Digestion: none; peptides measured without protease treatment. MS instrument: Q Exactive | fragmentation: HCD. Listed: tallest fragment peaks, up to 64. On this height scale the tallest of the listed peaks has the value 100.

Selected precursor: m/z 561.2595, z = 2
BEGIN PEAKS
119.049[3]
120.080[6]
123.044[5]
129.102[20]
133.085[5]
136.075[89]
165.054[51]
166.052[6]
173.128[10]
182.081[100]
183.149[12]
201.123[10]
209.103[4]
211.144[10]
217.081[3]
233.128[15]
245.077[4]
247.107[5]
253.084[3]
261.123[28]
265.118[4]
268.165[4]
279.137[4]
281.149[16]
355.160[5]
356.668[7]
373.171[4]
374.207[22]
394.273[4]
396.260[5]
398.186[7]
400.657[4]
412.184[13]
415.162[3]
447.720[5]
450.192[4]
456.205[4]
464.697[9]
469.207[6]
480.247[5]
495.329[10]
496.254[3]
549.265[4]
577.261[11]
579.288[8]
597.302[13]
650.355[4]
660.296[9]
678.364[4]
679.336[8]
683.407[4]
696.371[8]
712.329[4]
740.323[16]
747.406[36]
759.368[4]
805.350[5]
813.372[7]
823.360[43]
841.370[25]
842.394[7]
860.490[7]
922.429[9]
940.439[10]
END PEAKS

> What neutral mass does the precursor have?
Applying (m/z − 1.00728) × 2 yields 1120.504 Da.

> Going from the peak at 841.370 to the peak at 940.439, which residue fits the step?
The match is valine (V): gap 99.069, residue mass 99.068.

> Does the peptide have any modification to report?
No, none.

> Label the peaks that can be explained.
182.081 y1, 281.149 y2, 245.077 b2, 373.171 b3, 577.261 b5, 740.323 b6, 841.370 b7, 940.439 b8, 355.160 b3-H2O, 412.184 b4-H2O, 823.360 b7-H2O, 922.429 b8-H2O, 217.081 a2, 549.265 a5, 712.329 a6, 813.372 a7, 173.128 TV-CO internal, 201.123 TV internal, 247.107 YT-H2O internal, 265.118 YT internal, 469.207 GFYT internal, 496.254 KGFY internal, 120.080 immonium F, 136.075 immonium Y

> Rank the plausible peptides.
{"DEKGFYTVY": "99%"}
Apparently also in the isolation window: YPLPAVKVSM(+15.99) [z=2] - 166.052 y1, 253.084 y2, 261.123 b2, 374.207 b3, 480.247 y4, 650.355 y6, 747.406 y7, 860.490 y8